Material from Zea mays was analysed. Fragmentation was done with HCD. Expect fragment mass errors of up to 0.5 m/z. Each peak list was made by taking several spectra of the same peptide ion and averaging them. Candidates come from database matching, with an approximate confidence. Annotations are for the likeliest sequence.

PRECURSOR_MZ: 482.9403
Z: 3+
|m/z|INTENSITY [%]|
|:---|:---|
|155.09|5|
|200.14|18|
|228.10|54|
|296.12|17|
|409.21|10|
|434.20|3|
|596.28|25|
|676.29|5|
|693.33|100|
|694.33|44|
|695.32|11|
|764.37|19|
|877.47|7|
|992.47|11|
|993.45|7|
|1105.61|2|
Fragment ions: 596.28 (y6), 693.33 (y7 +P), 764.37 (y8 +A), 877.47 (y9 +L), 992.47 (y10 +D), 1105.61 (y11 +L), 228.10 (b4++), 676.29 (y7-NH3), 694.33 (y7 iso1), 993.45 (y10 iso1)
Best match: LN[Deamidated]LLDLAPGGHLGR
Chance of being right: 0.90
Modified residues: deamidation on N2
Chemical formula: C64H107N19O19
Intensity explained: 81%
Bonds covered: 6 of 13
Order not fixed by the main ion series: L1-L3, G9-R14